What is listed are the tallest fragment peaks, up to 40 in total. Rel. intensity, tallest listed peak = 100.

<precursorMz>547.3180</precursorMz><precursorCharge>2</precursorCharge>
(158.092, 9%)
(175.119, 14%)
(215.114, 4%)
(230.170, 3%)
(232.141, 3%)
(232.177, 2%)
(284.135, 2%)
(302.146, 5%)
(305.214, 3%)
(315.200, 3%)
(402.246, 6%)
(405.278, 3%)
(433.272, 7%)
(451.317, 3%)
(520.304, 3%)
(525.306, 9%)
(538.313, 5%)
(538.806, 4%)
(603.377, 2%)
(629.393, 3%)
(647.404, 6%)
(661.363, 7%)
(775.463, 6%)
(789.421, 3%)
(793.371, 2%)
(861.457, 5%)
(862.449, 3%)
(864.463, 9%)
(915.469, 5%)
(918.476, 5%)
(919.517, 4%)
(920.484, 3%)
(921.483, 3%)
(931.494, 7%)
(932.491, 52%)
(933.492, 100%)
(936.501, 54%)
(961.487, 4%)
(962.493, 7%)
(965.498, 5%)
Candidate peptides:
1. (+304.21)-QITQSGR, probability 95%
Modified residues: a TMTpro tag on the N-terminus
Calculated monoisotopic mass: 1092.6212 Da
Precursor mass error: +0.2 ppm
Explained intensity: 22%
Bonds covered: 5 of 6
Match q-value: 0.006
Protein: Peroxisomal coenzyme A diphosphatase NUDT7 (Nudt7, Q99P30)
Residues: 162-168
Observed mass: 1092.621 Da
Peaks accounted for: 175.12 (y1) | 232.14 (y2) | 661.36 (y6) | 433.27 (b1) | 647.40 (b3) | 775.46 (b4) | 919.52 (b6) | 158.09 (y1-NH3) | 215.11 (y2-NH3) | 302.15 (y3-NH3) | 629.39 (b3-H2O) | 405.28 (a1) | 538.31 (precursor-H2O++) | 538.81 (precursor-NH3++) | 305.21 (cleaved tag)

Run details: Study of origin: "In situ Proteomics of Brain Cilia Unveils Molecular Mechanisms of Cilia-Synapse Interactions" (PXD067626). The sample was obtained from Mus musculus. Peptides were produced with trypsin as the protease. The method of fragmentation was HCD.